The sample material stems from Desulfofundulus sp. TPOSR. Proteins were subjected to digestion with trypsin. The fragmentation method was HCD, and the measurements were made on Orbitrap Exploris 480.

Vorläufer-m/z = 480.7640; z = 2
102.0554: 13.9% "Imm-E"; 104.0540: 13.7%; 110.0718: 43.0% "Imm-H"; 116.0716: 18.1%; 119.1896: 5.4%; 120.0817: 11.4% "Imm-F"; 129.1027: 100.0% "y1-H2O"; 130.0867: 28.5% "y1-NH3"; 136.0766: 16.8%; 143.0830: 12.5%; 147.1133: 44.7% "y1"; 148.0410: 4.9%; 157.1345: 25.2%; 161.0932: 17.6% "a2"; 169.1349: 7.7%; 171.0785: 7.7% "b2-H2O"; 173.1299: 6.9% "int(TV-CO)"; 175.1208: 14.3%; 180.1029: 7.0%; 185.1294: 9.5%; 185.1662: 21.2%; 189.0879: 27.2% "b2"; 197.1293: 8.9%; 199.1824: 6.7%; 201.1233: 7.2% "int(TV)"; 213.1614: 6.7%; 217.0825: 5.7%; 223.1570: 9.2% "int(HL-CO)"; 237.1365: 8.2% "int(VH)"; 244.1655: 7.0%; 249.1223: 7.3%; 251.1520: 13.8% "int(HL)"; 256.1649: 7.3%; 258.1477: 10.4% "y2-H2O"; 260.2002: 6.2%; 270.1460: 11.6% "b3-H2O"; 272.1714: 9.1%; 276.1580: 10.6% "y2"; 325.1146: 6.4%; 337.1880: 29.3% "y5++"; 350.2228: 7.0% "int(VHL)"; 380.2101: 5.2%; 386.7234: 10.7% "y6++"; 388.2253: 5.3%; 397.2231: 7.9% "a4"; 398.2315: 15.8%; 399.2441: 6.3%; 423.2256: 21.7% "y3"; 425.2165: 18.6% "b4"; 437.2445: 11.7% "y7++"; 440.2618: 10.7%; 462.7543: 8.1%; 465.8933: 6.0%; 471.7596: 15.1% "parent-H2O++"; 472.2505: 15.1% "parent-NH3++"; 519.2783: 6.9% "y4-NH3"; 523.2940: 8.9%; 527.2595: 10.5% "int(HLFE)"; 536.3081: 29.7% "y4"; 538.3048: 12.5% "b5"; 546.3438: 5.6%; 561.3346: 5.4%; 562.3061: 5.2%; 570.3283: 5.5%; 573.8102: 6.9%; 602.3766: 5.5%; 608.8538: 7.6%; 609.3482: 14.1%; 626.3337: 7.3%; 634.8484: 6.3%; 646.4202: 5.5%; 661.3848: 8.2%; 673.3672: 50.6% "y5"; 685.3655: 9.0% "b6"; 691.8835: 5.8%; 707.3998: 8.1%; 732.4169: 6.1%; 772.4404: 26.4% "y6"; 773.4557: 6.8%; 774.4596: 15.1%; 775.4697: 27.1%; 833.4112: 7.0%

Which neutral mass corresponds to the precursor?
Mass (neutral) 959.513 Da, computed as (m/z − 1.00728) × 2.

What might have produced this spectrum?
STVHLFEK (confident)

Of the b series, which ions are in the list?
b2, b4, b5 and b6.

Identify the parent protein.
Adenylyl-sulfate reductase subunit alpha (aprA, A0A6N7ITY8, Desulfofundulus thermobenzoicus), residues 103 to 110; number of other genes with the same peptide: 2.